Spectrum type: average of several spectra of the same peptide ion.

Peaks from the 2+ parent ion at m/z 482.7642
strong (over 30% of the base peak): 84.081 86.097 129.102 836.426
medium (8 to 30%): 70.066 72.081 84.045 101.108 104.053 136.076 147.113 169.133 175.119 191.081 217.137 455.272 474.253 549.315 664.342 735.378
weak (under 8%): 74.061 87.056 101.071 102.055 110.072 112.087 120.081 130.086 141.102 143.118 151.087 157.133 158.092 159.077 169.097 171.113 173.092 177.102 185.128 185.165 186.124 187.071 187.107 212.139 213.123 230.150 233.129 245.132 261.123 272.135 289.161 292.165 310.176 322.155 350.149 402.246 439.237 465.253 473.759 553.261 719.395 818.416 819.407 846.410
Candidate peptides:
1) KTADFLNR [99%]
Modifications: none
Chemical formula: C42H69N13O13
Backbone bonds with an ion: 7 of 7
Protein: D-2-hydroxyglutarate dehydrogenase (ydiJ, P77748)
Stretches of unproven order: none
Fragment assignments:
175.12	y1
289.16	y2
402.25	y3
549.32	y4
664.34	y5
735.38	y6
836.43	y7
230.15	b2
158.09	y1-NH3
272.14	y2-NH3
818.42	y7-H2O
819.41	y7-NH3
212.14	b2-H2O
213.12	b2-NH3
101.11	a1
473.76	p-H2O 2+
474.25	p-NH3 2+
74.06	imm. T
84.08	imm. K-NH3
86.10	imm. L/I
87.06	imm. N
112.09	imm. R-NH3
120.08	imm. F

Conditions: The sample is from Escherichia coli. Which fragmentation method? HCD.